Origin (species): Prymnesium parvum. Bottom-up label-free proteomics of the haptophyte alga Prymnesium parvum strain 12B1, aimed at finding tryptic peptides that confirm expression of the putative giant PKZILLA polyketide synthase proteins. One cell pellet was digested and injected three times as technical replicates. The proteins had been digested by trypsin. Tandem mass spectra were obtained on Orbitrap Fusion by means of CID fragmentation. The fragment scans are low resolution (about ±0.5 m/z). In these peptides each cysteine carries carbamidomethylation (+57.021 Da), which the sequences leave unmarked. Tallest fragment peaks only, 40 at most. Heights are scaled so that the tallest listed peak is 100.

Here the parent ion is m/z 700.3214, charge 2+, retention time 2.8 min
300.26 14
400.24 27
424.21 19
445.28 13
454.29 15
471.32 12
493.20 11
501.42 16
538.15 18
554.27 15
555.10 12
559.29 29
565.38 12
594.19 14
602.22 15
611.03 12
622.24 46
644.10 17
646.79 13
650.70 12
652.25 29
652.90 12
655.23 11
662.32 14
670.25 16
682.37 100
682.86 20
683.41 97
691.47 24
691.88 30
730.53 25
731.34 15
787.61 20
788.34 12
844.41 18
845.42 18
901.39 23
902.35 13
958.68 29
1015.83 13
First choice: VGGGGGGGGGGGGGGGGGGVR (confidence 99%)
Chemical formula: C52H86N24O22
Error: -4.7 ppm
Share of listed intensity explained: 31%
Bond coverage: 7 of 20
Measured neutral mass: 1398.628 Da
Order taken from the database: V1-G2, G17-R21
Peak assignments: 300.26 is a5, 424.21 is b7-18, 445.28 is y5, 538.15 is b9-18, 559.29 is y7, 565.38 is y17^2, 622.24 is y19^2, 652.25 is b11-18, 670.25 is b11, 691.47 is precursor-18^2, 844.41 is y12, 901.39 is y13, 902.35 is y13 M+1